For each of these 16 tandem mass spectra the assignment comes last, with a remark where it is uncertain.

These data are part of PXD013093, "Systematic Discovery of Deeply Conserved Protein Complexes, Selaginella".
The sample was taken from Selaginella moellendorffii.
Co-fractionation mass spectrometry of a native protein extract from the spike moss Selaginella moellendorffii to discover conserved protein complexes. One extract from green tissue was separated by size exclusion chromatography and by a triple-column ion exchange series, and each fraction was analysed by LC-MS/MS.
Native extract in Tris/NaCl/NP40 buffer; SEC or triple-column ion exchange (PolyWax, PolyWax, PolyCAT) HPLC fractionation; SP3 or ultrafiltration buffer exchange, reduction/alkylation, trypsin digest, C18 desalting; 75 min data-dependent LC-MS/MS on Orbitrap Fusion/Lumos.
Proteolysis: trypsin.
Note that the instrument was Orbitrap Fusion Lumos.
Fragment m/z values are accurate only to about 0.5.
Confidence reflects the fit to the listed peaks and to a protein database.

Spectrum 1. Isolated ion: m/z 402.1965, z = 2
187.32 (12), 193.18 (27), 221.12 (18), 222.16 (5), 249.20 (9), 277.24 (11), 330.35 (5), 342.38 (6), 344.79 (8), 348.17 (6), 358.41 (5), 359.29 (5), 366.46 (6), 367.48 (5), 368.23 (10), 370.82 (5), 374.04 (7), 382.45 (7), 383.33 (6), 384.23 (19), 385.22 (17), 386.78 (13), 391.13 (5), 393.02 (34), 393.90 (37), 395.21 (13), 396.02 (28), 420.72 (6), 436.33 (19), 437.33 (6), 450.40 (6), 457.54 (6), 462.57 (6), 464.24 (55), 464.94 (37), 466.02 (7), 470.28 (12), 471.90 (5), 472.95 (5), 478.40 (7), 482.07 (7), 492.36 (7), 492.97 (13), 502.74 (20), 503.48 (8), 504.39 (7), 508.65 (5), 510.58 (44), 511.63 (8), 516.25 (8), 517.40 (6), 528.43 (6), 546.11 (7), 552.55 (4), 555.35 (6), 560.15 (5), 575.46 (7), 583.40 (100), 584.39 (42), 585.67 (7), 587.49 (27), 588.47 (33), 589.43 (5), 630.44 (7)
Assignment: no peptide assigned

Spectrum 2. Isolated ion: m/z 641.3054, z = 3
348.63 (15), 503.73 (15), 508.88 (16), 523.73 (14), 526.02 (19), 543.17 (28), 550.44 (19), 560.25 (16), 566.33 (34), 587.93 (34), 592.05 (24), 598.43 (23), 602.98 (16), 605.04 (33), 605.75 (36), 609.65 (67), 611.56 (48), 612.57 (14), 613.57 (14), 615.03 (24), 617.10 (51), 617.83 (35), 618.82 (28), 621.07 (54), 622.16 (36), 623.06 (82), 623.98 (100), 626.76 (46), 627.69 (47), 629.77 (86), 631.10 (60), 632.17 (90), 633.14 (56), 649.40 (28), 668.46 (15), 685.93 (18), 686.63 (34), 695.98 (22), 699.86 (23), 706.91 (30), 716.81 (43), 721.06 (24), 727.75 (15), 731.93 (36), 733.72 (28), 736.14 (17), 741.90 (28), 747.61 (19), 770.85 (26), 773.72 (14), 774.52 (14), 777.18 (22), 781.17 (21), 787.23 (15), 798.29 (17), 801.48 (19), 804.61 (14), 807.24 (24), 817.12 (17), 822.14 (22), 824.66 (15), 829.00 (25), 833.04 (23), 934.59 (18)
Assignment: unknown

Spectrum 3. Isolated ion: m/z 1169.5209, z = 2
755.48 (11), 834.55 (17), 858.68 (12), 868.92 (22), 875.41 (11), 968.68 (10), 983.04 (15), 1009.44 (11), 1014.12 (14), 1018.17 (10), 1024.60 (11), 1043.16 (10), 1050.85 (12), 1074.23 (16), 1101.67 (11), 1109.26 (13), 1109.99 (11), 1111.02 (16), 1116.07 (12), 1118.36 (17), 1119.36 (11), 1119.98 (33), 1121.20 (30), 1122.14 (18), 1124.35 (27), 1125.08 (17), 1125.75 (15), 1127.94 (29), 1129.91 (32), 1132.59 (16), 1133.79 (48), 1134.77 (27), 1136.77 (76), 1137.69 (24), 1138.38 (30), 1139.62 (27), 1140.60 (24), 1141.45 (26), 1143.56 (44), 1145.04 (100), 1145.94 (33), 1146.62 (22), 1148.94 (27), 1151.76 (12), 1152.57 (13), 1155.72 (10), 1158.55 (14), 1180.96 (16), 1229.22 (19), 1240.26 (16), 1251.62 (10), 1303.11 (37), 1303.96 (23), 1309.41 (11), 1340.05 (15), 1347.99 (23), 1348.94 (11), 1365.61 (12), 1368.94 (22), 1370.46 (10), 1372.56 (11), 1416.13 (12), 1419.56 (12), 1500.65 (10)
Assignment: unassigned

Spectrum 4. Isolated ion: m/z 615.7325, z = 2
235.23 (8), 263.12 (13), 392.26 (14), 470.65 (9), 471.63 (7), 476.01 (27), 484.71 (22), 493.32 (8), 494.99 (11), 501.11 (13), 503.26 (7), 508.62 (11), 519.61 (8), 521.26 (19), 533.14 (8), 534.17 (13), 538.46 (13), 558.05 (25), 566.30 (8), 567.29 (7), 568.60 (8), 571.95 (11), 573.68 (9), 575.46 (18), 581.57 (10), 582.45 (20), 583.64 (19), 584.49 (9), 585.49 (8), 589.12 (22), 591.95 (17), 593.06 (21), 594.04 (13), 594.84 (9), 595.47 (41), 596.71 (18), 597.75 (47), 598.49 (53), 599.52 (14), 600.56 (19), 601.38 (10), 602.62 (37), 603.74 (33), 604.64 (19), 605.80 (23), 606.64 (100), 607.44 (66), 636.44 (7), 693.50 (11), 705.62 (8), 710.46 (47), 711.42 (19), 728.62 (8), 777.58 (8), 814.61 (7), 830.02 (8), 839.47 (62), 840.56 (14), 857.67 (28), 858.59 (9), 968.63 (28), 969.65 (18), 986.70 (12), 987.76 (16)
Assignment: unidentified

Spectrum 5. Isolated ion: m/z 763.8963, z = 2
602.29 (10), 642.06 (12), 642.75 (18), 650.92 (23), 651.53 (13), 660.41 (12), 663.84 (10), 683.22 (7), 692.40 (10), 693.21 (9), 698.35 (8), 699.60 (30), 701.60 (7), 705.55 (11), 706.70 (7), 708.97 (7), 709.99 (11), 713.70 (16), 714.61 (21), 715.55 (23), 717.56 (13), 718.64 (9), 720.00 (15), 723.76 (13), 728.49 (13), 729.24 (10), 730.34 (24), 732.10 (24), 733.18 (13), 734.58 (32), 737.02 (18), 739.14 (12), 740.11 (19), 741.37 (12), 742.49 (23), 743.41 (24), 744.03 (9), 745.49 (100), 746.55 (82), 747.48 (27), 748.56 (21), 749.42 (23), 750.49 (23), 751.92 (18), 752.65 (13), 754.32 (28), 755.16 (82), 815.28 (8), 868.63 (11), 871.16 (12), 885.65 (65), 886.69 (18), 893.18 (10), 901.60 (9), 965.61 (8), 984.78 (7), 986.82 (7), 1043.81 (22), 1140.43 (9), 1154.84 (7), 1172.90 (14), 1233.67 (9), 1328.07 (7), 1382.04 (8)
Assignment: LLQEGTPAGQENAAK
Assignment confidence: medium
Assigned peaks: {"y6": 660.41, "y7": 717.56, "y9": 885.65, "y10": 986.82, "y11": 1043.81, "y12": 1172.90, "y7-H2O": 699.60, "y9-NH3": 868.63, "y12-H2O": 1154.84, "precursor-H2O++": 755.16, "y9 13C": 886.69}

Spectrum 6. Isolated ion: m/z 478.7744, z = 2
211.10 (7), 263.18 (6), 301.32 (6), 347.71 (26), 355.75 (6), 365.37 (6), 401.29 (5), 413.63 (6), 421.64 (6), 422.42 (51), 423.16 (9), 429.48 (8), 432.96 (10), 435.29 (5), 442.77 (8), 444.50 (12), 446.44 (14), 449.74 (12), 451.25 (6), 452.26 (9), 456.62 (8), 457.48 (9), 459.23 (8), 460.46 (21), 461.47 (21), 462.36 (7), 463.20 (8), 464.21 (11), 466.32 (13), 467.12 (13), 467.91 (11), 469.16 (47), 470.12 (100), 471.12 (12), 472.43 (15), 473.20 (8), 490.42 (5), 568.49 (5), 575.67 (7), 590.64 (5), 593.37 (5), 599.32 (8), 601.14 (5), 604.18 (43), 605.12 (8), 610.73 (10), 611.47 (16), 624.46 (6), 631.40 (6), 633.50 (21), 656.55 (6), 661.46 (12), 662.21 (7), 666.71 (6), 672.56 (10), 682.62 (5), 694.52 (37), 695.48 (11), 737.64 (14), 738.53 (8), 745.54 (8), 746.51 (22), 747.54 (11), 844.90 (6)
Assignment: LPLSSGTPGK
Assignment confidence: low
Assigned peaks: {"y3": 301.32, "y5": 459.23, "y7": 633.50, "y8": 746.51, "y9++": 422.42, "b2": 211.10, "b7": 656.55, "precursor-H2O++": 470.12, "y8 13C": 747.54}

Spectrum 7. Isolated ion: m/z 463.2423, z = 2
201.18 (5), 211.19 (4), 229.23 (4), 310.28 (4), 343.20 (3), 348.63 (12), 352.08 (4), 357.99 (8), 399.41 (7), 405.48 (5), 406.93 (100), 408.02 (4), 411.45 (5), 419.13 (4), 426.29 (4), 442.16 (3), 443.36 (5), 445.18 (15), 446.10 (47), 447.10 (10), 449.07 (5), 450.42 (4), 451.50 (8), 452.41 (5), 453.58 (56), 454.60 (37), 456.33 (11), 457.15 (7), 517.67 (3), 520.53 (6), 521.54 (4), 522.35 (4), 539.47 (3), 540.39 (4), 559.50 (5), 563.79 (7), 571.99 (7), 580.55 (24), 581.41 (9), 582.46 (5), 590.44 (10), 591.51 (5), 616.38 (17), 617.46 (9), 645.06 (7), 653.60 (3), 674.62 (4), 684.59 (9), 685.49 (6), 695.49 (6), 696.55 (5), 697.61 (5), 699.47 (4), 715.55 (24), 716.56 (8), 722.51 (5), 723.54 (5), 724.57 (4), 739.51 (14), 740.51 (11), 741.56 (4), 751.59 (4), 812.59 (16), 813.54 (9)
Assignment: IPVYYDR
Assignment confidence: medium
Assigned peaks: {"y3": 453.58, "y4": 616.38, "y5": 715.55, "y6": 812.59, "y6++": 406.93, "b2": 211.19, "b3": 310.28, "b6": 751.59, "y4 13C": 617.46, "y5 13C": 716.56, "y6 13C": 813.54}

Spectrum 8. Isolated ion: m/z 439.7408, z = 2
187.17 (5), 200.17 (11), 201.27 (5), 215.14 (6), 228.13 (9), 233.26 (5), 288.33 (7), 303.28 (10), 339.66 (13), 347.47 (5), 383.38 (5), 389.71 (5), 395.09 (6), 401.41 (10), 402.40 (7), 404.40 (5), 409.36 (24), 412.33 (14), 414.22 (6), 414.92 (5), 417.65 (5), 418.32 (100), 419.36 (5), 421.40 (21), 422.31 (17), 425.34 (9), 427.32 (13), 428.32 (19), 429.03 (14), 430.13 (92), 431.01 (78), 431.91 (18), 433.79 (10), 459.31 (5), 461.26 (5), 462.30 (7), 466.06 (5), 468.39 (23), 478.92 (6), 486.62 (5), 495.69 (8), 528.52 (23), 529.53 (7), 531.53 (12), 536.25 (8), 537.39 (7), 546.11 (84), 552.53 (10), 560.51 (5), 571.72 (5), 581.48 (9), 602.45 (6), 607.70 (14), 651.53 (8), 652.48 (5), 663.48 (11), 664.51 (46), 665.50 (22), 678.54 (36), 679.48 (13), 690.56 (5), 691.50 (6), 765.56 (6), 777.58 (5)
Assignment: LSFLDQR
Assignment confidence: medium
Assigned peaks: {"y2": 303.28, "y3": 418.32, "y4": 531.53, "y5": 678.54, "y6": 765.56, "b4": 461.26, "y3 13C": 419.36, "y5 13C": 679.48}

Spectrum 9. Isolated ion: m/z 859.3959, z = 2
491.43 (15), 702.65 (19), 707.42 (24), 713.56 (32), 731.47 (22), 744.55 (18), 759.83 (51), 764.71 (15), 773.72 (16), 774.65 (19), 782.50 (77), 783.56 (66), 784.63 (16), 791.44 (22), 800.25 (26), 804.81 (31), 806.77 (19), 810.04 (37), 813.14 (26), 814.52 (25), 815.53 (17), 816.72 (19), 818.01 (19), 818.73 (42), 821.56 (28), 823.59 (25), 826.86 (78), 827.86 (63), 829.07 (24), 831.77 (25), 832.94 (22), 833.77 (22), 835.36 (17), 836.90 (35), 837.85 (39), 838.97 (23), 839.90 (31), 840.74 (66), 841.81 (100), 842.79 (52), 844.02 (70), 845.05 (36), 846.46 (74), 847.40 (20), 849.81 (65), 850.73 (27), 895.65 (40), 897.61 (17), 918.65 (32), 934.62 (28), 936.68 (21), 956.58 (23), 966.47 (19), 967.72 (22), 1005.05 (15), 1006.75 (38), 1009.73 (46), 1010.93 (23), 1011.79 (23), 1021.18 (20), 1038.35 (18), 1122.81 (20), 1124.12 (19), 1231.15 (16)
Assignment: none found

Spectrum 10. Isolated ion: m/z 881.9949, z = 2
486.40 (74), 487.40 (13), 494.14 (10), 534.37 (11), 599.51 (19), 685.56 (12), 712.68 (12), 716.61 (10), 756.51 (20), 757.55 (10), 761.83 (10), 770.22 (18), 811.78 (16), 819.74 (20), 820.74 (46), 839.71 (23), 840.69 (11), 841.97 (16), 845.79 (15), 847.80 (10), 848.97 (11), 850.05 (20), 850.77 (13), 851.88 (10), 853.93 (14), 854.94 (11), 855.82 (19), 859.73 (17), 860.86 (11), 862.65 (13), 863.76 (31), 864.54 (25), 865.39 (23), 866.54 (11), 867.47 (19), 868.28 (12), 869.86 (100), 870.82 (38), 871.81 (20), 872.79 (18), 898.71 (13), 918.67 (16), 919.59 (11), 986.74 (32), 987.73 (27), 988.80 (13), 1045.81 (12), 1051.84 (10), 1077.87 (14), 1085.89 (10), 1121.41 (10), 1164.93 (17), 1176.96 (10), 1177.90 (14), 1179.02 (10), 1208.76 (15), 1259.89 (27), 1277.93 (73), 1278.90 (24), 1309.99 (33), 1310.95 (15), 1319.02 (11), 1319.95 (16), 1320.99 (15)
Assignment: LQLVTYM[Oxidation]GELIPTIR
Assignment confidence: fairly high
Precursor mass error: +3.0 ppm
Assigned peaks: {"y4": 486.40, "y5": 599.51, "y6": 712.68, "y8": 898.71, "y9": 1045.81, "y10": 1208.76, "y11": 1309.99, "y13++": 761.83, "b9": 1051.84, "b10": 1164.93, "b11": 1277.93, "b11-H2O": 1259.89, "y4 13C": 487.40, "b11 13C": 1278.90, "y11 13C": 1310.95}

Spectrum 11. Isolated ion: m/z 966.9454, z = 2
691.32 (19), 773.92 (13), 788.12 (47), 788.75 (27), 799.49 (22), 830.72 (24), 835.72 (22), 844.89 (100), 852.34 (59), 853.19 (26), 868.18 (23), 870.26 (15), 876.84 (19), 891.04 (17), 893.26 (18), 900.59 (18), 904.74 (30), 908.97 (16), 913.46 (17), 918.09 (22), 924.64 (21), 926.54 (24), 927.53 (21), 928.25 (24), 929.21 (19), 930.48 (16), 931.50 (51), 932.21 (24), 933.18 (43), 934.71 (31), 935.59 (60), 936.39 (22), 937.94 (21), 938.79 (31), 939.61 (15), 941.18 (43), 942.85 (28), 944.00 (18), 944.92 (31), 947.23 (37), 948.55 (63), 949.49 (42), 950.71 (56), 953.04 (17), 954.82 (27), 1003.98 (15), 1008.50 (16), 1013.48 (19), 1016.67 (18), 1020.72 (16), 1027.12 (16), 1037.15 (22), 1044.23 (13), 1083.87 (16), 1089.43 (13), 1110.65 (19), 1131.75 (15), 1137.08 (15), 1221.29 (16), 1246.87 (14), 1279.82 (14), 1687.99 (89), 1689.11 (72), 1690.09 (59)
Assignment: no reliable match

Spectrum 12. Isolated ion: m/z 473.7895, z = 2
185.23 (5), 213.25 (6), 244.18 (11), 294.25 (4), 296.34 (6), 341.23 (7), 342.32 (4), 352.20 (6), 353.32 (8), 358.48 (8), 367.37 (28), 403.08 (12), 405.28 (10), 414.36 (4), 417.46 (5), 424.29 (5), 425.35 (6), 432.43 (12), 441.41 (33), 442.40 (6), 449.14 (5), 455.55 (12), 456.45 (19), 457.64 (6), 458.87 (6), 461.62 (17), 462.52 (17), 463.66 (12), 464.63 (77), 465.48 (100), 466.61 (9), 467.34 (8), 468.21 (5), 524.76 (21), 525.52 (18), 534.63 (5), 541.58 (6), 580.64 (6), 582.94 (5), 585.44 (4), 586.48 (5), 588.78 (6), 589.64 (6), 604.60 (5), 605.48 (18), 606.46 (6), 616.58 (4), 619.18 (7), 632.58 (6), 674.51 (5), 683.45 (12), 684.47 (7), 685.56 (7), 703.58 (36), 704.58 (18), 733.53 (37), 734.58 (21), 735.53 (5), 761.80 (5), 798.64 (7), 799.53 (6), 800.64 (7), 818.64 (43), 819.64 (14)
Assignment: KGSFLVAPK
Assignment confidence: medium
Assigned peaks: {"y2": 244.18, "y4": 414.36, "y6": 674.51, "y8": 818.64, "b6": 632.58, "b7": 703.58, "precursor-H2O++": 464.63, "b7 13C": 704.58, "y8 13C": 819.64}

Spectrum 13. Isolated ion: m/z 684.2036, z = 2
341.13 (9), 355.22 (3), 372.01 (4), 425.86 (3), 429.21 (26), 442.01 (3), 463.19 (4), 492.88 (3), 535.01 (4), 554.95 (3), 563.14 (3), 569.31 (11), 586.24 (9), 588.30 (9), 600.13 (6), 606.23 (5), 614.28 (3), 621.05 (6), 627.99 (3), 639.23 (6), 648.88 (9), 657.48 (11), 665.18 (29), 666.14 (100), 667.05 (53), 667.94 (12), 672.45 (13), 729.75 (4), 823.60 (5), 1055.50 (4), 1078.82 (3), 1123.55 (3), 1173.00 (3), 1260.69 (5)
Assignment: unidentified

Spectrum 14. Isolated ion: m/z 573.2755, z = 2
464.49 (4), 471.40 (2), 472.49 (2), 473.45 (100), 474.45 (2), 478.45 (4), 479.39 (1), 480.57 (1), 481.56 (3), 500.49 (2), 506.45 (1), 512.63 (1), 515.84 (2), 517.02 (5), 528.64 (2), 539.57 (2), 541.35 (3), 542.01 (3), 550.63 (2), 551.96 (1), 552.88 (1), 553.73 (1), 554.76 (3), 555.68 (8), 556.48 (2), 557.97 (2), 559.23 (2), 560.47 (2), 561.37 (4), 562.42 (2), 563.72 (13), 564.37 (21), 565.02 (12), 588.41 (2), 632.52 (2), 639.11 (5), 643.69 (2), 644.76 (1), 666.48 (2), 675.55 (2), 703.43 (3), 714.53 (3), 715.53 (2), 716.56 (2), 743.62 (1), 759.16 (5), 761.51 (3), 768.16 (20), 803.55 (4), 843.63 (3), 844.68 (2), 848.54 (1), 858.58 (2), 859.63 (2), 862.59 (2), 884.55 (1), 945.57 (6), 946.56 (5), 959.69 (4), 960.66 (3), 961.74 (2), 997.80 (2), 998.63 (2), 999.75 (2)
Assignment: LSPSEEAQER
Assignment confidence: medium
Assigned peaks: {"y5": 632.52, "y6": 761.51, "y8": 945.57, "y8++": 473.45, "b7": 714.53, "precursor-H2O++": 564.37}

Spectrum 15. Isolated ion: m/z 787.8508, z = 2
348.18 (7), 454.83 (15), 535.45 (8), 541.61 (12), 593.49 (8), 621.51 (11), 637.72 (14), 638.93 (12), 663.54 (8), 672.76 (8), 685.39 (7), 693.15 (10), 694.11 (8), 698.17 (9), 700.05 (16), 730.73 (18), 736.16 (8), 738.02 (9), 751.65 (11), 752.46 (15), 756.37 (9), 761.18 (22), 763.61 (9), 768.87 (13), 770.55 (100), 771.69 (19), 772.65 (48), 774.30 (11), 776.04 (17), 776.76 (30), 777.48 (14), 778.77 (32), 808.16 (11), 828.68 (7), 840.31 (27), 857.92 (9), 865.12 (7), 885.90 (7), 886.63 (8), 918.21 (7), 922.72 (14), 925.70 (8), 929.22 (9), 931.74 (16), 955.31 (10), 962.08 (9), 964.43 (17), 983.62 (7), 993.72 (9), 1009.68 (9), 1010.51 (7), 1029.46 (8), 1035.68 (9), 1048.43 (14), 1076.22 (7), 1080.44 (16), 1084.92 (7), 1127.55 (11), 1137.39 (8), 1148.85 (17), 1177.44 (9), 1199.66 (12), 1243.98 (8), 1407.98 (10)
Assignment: not identified

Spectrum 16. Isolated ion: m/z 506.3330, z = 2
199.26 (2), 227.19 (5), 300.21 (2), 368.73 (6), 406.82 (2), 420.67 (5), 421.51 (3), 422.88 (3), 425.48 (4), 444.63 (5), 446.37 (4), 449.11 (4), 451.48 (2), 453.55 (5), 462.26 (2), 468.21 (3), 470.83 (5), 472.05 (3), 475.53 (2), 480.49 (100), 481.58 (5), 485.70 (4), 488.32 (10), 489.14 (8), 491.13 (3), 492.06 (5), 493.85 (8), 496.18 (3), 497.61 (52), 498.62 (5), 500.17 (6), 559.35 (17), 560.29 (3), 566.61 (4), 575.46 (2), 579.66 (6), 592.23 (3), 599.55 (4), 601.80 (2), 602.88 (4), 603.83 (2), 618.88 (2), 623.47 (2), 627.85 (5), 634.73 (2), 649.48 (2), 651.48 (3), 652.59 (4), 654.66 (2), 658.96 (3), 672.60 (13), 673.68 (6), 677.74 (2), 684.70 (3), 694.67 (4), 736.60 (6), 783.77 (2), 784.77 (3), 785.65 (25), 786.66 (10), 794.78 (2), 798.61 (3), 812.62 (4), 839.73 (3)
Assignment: LLILLQNGK
Assignment confidence: medium
Assigned peaks: {"y4": 446.37, "y5": 559.35, "y6": 672.60, "y7": 785.65, "b4": 453.55, "b5": 566.61, "b6": 694.67, "a2": 199.26, "precursor-H2O++": 497.61, "y5 13C": 560.29, "y6 13C": 673.68, "y7 13C": 786.66}